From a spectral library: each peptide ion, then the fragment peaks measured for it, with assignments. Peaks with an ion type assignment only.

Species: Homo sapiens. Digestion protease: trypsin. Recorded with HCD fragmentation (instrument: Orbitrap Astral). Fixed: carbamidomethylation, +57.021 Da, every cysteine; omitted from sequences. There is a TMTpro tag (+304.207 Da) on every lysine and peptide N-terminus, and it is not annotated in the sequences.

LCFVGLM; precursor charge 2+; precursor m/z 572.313
120.080; 45 Imm-F
143.117; 41 internal-GL-CO
150.058; 36 y1
157.097; 6 internal-VG
171.112; 4 internal-GL
263.144; 7 y2
305.213; 5 tag ion
390.305; 8 a1
418.297; 47 b1
550.338; 12 a2
578.328; 77 b2
697.398; 49 a3
725.397; 100 b3
796.471; 13 a4
824.460; 23 b4
881.486; 61 b5
994.565; 9 b6
Probability correct: 0.98